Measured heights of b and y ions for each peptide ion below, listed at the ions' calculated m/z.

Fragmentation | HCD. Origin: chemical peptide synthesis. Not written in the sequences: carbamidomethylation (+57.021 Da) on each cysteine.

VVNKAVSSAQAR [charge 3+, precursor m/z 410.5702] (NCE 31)
(175.12, 18) = y1+
(199.14, 23) = b2+
(223.13, 2) = y4++
(246.16, 17) = y2+
(256.66, 1) = b5++
(266.65, 2) = y5++
(313.19, 4) = b3+
(374.21, 39) = y3+
(441.28, 6) = b4+
(445.25, 45) = y4+
(459.26, 25) = y9++
(512.32, 25) = b5+
(516.28, 26) = y10++
(532.28, 53) = y5+
(565.82, 15) = y11++
(611.39, 6) = b6+
(619.32, 100) = y6+
(698.42, 2) = b7+
(718.38, 65) = y7+
(789.42, 77) = y8+
(917.52, 6) = y9+

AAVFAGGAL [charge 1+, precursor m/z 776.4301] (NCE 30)
(242.15, 40) = b3+
(388.22, 25) = y5+
(389.22, 40) = b4+
(460.26, 60) = b5+
(517.28, 37) = b6+
(535.29, 55) = y6+
(574.30, 70) = b7+
(634.36, 14) = y7+
(645.34, 100) = b8+

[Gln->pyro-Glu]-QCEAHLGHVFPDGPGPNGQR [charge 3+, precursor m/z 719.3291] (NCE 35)
(175.12, 11) = y1+
(272.07, 11) = b2+
(286.15, 5) = y5++
(303.18, 2) = y2+
(314.66, 1) = y6++
(360.20, 8) = y3+
(363.19, 14) = y7++
(391.70, 8) = y8++
(401.11, 8) = b3+
(458.69, 79) = b8++
(472.15, 2) = b4+
(474.24, 4) = y4+
(497.74, 22) = y10++
(508.22, 13) = b9++
(571.29, 24) = y5+
(581.76, 4) = b10++
(609.21, 39) = b5+
(628.32, 22) = y6+
(687.80, 1) = b12++
(722.29, 19) = b6+
(725.37, 26) = y7+
(774.39, 1) = y15++
(779.31, 37) = b7+
(782.39, 100) = y8+
(842.92, 1) = y16++
(897.42, 25) = y9+
(916.37, 56) = b8+
(994.47, 54) = y10+
(1015.44, 15) = b9+
(1141.54, 10) = y11+
(1162.51, 8) = b10+
(1240.61, 2) = y12+

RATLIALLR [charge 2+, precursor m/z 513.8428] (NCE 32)
(175.12, 100) = y1+
(288.20, 9) = y2+
(313.70, 5) = b6++
(370.24, 5) = b7++
(401.29, 6) = y3+
(442.28, 8) = b4+
(472.32, 10) = y4+
(555.36, 14) = b5+
(585.41, 12) = y5+
(626.40, 43) = b6+
(698.49, 8) = y6+
(739.48, 68) = b7+
(799.54, 26) = y7+
(852.57, 45) = b8+
(870.58, 45) = y8+

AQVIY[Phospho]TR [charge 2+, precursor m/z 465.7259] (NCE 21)
(200.10, 67) = b2+
(276.17, 2) = y2+
(299.17, 23) = b3+
(316.64, 2) = y4++
(366.18, 7) = y5++
(412.26, 3) = b4+
(430.21, 4) = y6++
(519.20, 15) = y3+
(632.28, 52) = y4+
(731.35, 100) = y5+